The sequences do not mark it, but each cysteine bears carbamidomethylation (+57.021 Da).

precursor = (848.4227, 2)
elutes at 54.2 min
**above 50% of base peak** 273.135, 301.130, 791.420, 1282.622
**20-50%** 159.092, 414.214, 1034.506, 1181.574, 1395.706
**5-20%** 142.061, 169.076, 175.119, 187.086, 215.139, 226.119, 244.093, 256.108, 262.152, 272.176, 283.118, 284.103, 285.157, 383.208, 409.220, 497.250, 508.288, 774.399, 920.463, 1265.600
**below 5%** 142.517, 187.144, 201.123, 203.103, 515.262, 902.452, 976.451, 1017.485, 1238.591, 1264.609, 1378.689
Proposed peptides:
1. NWITFNEPWVFSR (prob. 0.99)
PTMs: none
Monoisotopic mass: 1694.8205 Da
Backbone bonds with an ion: 10 of 12
Measured neutral mass: 1694.831 Da
Order taken from the database: N1-W2, P8-W9
Marked peaks: y1 175.119, y2 262.152, y3 409.220, y4 508.288, y6 791.420, y7 920.463, y8 1034.506, y9 1181.574, y10 1282.622, y11 1395.706, b2 301.130, b3 414.214, b4 515.262, y6-NH3 774.399, y7-H2O 902.452, y8-NH3 1017.485, y10-H2O 1264.609, y10-NH3 1265.600, y11-NH3 1378.689, b2-H2O 283.118, b2-NH3 284.103, b4-H2O 497.250, a2 273.135, int(IT-CO) 187.144, int(IT) 215.139, int(NE) 244.093, int(PWV) 383.208, W immonium 159.092

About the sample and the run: Organism: Arabidopsis thaliana. Sample conditions: strain: Columbia-0; material: germinating seeds; genotype: wild type; extract: total protein, chloroform/methanol precipitation, tryptic digest. The proteins were cleaved with trypsin. Measured on Q Exactive HF (HCD).